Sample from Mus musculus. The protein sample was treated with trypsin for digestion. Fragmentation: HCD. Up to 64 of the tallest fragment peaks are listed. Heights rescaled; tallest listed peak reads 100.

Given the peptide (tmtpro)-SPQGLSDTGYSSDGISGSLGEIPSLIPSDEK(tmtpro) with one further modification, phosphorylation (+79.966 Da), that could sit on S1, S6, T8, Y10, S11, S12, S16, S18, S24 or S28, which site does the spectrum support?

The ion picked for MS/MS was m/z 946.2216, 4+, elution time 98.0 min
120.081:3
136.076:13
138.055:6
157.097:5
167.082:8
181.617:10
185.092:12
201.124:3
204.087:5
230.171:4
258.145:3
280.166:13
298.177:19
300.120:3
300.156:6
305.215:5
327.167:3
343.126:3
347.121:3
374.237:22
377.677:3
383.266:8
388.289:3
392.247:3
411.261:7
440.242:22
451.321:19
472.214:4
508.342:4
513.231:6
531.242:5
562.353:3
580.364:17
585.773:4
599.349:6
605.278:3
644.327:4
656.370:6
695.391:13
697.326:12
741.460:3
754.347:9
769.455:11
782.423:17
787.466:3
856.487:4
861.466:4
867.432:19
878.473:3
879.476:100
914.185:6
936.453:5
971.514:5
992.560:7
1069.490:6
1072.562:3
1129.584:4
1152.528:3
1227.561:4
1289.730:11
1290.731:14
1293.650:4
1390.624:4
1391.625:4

S1 is the site: (tmtpro)-S(ph)PQGLSDTGYSSDGISGSLGEIPSLIPSDEK(tmtpro). Putting the modification on S1 matches b3 at 697.326, b4 at 754.347 and b5 at 867.432; putting it on S6 does not. Placement on S1 fits b3 at 697.326, b4 at 754.347 and b5 at 867.432; placement on T8 does not. Fits S1, not Y10: b3 at 697.326, b4 at 754.347 and b5 at 867.432.

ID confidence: 99%
Ion assignments: 451.321: y1 | 580.364: y2 | 695.391: y3 | 782.423: y4 | 879.476: y5 | 440.242: y5++ | 992.560: y6 | 1289.730: y9 | 472.214: b1 | 697.326: b3 | 754.347: b4 | 867.432: b5 | 1069.490: b7 | 1227.561: b9 | 1390.624: b10 | 562.353: y2-H2O | 861.466: y5-H2O | 599.349: b3-H3PO4 | 656.370: b4-H3PO4 | 769.455: b5-H3PO4 | 856.487: b6-H3PO4 | 936.453: b6-H2O | 971.514: b7-H3PO4 | 1072.562: b8-H3PO4 | 1152.528: b8-H2O | 1129.584: b9-H3PO4 | 157.097: int. PS-CO | 167.082: int. PS-H2O | 185.092: int. PS | 201.124: int. LS | 258.145: int. GLS | 280.166: int. IPS-H2O | 298.177: int. IPS | 300.120: int. PSD | 300.156: int. LGE | 347.121: int. SSDG | 411.261: int. IPSL | 136.076: imm. Y | 305.215: cleaved tag | 1290.731: y9 isotope | 1391.625: b10 isotope